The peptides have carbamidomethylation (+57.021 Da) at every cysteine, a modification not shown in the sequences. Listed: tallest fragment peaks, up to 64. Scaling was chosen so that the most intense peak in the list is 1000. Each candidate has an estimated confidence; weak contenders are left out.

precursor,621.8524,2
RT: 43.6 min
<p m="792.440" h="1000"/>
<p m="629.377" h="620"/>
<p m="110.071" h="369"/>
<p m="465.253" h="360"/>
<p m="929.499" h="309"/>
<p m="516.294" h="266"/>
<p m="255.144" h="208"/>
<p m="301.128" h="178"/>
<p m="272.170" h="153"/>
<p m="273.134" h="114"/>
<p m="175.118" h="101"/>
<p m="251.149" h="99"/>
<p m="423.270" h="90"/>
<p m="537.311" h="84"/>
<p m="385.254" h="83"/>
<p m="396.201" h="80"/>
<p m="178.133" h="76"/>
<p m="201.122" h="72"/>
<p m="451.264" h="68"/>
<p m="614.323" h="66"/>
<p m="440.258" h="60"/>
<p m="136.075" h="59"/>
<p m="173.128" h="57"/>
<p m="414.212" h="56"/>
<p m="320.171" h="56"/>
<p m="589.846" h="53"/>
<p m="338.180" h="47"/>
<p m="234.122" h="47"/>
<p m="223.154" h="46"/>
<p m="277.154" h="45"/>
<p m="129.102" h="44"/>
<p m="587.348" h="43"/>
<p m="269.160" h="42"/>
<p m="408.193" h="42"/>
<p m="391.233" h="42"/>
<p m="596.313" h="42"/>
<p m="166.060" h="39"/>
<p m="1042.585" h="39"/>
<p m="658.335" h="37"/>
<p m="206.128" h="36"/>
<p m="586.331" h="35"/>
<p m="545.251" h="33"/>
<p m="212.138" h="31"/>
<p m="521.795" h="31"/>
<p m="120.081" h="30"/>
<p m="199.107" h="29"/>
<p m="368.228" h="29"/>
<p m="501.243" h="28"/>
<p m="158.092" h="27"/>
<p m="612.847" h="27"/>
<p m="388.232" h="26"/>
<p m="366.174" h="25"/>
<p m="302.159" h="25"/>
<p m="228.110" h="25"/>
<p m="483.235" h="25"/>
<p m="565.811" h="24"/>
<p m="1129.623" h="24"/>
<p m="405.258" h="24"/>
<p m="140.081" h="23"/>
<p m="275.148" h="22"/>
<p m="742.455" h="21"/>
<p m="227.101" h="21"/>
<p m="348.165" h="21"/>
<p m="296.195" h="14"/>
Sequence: LSIHYLMLPR
Confidence in the match: 0.99
Formula: C58H95N15O13S
Error: -4.2 ppm
Matched intensity: 82%
Bonds covered: 9 of 9
Protein match: Isoleucine--tRNA ligase, cytoplasmic (IARS1, P41252)
Location: 799-808
Observed mass: 1241.690 Da
Labelled peaks:
m/z 110.071: Imm-H
m/z 136.075: Imm-Y
m/z 158.092: y1-NH3
m/z 173.128: a2
m/z 175.118: y1
m/z 201.122: b2
m/z 223.154: int IH-CO
m/z 251.149: int IH
m/z 255.144: y2-NH3
m/z 272.170: y2
m/z 273.134: int HY-CO
m/z 277.154: int YL
m/z 296.195: b3-H2O
m/z 301.128: int HY
m/z 320.171: int SIH-H2O
m/z 338.180: int SIH
m/z 368.228: y3-NH3
m/z 385.254: y3
m/z 408.193: int YLM
m/z 414.212: int IHY
m/z 423.270: a4
m/z 451.264: b4
m/z 465.253: y7(2+)
m/z 501.243: int SIHY
m/z 516.294: y4
m/z 521.795: y8(2+)
m/z 545.251: int HYLM
m/z 586.331: a5
m/z 596.313: b5-H2O
m/z 612.847: precursor-H2O(2+)
m/z 614.323: b5
m/z 629.377: y5
m/z 792.440: y6
m/z 929.499: y7
m/z 1042.585: y8
m/z 1129.623: y9

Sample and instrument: The specimen is from Homo sapiens. Fragmentation = HCD.